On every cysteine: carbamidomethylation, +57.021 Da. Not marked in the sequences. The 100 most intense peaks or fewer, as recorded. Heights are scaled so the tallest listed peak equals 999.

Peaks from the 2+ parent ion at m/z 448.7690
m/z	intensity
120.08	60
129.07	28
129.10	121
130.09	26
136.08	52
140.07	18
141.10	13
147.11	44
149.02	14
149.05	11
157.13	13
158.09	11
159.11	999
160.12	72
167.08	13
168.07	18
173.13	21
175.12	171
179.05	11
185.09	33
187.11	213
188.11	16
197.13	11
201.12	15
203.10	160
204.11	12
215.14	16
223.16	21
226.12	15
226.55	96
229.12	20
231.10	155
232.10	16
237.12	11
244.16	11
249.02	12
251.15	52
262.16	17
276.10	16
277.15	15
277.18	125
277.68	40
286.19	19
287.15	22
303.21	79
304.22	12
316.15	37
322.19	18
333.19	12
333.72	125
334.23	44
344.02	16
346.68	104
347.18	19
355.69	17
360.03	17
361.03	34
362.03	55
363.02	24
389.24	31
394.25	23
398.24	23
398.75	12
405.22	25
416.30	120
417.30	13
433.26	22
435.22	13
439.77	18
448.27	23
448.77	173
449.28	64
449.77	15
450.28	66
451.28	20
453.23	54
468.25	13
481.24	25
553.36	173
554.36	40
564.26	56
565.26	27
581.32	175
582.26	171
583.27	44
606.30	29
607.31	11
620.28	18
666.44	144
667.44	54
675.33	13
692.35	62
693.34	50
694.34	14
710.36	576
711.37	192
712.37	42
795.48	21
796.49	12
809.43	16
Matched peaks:
175.12,y1 +R
303.21,y2 +K
416.30,y3 +L
553.36,y4 +H
277.18,y4²⁺
666.44,y5 +L
333.72,y5²⁺
795.48,y6 +E
398.24,y6²⁺
231.10,b2 +TE
481.24,b4 +LH
158.09,y1-NH3
286.19,y2-NH3
389.24,y6-H2O²⁺
203.10,a2
439.77,precursor-H2O²⁺
448.77,precursor²⁺
204.11,a2 isotope
232.10,b2 isotope
277.68,y4²⁺ isotope
304.22,y2 isotope
334.23,y5²⁺ isotope
417.30,y3 isotope
554.36,y4 isotope
Proposed peptide: TELHLKR, 99%
Modifications: none | Elemental formula: C39H69N13O11 | Calculated monoisotopic mass: 895.5240 Da | Precursor mass error: -0.6 ppm | Matched intensity: 28% | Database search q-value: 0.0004 | Taxon: Fervidobacterium changbaicum

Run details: The biological material was derived from Fervidobacterium changbaicum. Conditions of this sample: strain: CBS-1; genome: CP026721. Protease: trypsin. MS used: Orbitrap Exploris 480.